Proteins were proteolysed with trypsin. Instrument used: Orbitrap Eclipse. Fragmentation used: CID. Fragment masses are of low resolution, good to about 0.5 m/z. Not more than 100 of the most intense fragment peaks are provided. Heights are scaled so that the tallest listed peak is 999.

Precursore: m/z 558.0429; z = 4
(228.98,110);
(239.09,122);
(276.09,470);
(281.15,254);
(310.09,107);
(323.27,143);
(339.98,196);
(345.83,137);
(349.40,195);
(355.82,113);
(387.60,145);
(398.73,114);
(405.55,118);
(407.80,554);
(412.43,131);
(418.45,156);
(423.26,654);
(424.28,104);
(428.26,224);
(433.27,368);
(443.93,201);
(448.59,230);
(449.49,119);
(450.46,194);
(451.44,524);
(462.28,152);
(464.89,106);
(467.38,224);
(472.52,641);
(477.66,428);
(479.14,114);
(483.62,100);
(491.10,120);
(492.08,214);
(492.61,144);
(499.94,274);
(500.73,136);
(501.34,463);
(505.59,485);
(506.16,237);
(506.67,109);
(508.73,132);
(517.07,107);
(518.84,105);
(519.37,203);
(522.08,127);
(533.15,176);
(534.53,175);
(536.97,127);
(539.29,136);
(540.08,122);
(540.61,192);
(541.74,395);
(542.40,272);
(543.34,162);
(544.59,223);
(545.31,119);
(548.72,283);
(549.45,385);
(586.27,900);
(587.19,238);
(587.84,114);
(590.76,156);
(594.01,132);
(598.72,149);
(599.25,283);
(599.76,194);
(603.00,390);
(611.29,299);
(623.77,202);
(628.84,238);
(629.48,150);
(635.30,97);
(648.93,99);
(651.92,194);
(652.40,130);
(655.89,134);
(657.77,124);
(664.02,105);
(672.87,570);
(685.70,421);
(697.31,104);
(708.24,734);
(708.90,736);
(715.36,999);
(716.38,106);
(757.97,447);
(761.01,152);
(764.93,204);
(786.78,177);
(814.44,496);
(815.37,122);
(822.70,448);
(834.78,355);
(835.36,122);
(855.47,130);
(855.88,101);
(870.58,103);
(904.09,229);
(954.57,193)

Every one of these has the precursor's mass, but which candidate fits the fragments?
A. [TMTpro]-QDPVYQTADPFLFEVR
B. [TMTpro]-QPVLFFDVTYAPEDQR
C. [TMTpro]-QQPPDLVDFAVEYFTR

Answer: C ([TMTpro]-QQPPDLVDFAVEYFTR).

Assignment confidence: 99%
Fragment assignments:
m/z 715.36: y5+
m/z 586.27: y4+
m/z 708.24: b10++
m/z 423.26: y3+
m/z 672.87: b9++
m/z 407.80: y6++
m/z 814.44: y6+
m/z 276.09: y2+
m/z 822.70: b12++
m/z 757.97: b11++
m/z 433.27: b1+
m/z 834.78: y14++
m/z 587.19: y4+ isotope
m/z 904.09: b13++
m/z 623.77: y10++
m/z 815.37: y6+ isotope
m/z 517.07: y8++
m/z 716.38: y5+ isotope
m/z 424.28: y3+ isotope
m/z 697.31: y5-H2O+